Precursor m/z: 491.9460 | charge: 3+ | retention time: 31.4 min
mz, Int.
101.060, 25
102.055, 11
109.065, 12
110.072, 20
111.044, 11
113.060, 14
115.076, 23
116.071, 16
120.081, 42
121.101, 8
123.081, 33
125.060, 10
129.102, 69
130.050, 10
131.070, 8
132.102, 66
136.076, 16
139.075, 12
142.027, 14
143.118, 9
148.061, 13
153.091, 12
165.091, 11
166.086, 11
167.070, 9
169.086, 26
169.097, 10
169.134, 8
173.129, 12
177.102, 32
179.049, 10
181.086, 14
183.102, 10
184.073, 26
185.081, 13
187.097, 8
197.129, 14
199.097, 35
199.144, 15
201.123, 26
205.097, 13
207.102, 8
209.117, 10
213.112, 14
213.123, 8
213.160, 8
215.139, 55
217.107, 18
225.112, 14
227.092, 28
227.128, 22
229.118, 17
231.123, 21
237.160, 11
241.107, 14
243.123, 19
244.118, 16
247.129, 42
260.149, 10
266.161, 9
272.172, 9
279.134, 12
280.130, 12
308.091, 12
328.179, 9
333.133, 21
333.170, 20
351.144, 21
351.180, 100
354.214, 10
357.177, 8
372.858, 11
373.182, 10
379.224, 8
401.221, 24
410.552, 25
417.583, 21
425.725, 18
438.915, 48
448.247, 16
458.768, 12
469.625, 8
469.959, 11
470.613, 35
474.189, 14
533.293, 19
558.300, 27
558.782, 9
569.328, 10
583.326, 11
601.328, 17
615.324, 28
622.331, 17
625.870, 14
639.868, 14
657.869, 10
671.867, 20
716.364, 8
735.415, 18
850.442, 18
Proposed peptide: TRDGKPSARM(ox)LLL
Conf.: highly likely, 90%
Other possibilities: none
Precursor mass error: +1.9 ppm
Intensity explained: 12%
Cleavages seen: 6 of 12
Organism: Mus musculus
Neutral mass: 1472.816 Da
Residues whose order the peaks leave open: T1-D3, G4-K5, S7-M10
Assignments: 132.102 -> y1, 187.097 -> b3++, 328.179 -> b6++, 373.182 -> b3, 458.768 -> y8++, 470.613 -> parent-CH4SO+++, 558.300 -> b5, 558.782 -> b10++, 615.324 -> b11++, 671.867 -> b12++

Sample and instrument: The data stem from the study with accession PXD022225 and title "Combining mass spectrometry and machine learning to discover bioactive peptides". Origin (species): Mus musculus. Sample conditions: material: brain; strain: C57BL/KS; genotype: Lepr db/+; health: lean control; time: age 15 weeks. A protease was not used on the sample before the peptides were measured. Fragmentation technique: HCD.